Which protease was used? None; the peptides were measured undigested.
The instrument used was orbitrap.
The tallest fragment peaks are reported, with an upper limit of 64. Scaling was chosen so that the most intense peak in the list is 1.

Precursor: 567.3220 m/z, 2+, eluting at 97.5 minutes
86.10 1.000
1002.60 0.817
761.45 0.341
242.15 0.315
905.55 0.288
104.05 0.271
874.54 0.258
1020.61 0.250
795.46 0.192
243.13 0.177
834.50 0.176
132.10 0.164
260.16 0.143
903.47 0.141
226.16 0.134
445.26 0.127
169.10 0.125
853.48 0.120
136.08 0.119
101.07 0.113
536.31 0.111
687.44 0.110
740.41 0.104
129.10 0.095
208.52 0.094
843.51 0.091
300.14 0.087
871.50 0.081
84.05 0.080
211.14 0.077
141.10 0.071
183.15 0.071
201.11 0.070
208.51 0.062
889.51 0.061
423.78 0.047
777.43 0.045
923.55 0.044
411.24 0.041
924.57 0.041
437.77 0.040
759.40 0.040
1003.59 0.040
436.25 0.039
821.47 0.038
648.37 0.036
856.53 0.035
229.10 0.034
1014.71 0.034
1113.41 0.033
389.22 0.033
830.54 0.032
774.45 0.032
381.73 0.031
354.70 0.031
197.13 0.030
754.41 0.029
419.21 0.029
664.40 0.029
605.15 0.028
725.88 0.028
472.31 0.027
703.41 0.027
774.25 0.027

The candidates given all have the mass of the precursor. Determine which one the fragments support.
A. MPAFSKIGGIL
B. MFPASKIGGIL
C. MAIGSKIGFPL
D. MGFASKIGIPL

Candidate A. A count of matched b and y ions gives 8 for A, 4 for B, 3 for C and 2 for D.

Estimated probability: 0.99
Explained peaks: imm(L/I) 86.10; y10 1002.60; y9 905.55; imm(M) 104.05; y8 834.50; y1 132.10; int(PA) 169.10; y7 687.44; b3 300.14; int(PA-CO) 141.10; a2 201.11; b2 229.10; y5 472.31
Likely also present: IPKPPDLLQL, 2+, precursor 567.35. Ions: b2 211.14; y2 260.16; b6 648.37; b7 761.45; y7 795.46; b8 874.54; y8 923.55; y9 1020.61